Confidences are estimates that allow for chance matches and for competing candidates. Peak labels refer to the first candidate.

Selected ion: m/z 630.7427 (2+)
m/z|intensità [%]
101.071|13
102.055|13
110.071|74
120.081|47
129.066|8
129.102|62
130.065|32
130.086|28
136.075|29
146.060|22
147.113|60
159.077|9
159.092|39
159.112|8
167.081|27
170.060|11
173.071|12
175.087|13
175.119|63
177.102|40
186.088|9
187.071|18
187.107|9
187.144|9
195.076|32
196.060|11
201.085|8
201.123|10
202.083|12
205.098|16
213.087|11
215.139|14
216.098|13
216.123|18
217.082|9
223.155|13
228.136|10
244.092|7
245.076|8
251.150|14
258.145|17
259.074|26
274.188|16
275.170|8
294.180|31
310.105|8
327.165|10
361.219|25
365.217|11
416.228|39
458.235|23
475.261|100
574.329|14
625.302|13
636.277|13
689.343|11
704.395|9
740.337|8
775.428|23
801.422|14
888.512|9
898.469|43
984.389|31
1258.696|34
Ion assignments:
147.113  y1 +K
294.180  y2 +F
365.217  y3 +A
625.302  y5 +EM
984.389  y8 +DED
129.102  y1-H2O
130.086  y1-NH3
213.087  b2-CH4SO
259.074  b2-H2O
102.055  a1
120.081  imm(F)
Possible identities:
- EM[+15.9949]DEDEMAFK, 99%
PTMs: oxidation on M2 | Error: +1.8 ppm | Bonds covered: 5 of 9 | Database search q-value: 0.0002 | Protein: Translation machinery-associated protein 7 (tma7, Q05AK9) | Protein positions: 21-30 | Observed mass: 1259.471 Da | Residues whose order the peaks leave open: E1-M2, D3-D5, E6-M7

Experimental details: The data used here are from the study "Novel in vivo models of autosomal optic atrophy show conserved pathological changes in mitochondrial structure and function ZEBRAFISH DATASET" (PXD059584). Derived from Danio rerio. Sample details: material: larval heads. The protein sample was treated with trypsin for digestion. The instrument in this experiment was Q Exactive. Peaks come from MaxQuant's processed lists, in which most multiply charged fragments are given as 1+.